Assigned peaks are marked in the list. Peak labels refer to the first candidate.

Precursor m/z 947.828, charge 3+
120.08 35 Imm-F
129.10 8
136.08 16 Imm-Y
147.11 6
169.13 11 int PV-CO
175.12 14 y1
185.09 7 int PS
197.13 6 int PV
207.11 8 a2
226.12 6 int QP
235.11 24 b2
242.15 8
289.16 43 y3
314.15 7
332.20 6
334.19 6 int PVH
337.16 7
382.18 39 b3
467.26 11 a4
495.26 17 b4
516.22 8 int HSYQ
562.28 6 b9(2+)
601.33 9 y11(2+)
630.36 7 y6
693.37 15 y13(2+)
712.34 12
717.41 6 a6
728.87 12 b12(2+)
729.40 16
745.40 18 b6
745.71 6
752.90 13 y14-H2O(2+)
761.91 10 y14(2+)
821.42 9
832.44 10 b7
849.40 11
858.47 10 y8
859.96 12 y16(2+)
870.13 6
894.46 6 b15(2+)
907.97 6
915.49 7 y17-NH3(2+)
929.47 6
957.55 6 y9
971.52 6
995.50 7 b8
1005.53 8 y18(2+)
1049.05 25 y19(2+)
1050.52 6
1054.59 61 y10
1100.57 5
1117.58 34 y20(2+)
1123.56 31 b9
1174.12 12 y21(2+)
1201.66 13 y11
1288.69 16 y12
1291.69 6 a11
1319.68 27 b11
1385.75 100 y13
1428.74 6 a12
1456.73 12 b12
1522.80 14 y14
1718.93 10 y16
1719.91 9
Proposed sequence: YAFLLHSYQPVHPSFPVEVLIDGGR - confident
Mods: none
Share of listed intensity explained: 85%
Backbone bonds with an ion: 18 of 24
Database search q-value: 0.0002
Observed mass: 2840.462 Da
Residues the ladder does not order: Y1-A2, P10-V11, E18-V19, L20-D22

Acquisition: Conditions of this sample: strain: H9c2. Cleaved with trypsin. Fragmentation was carried out by HCD.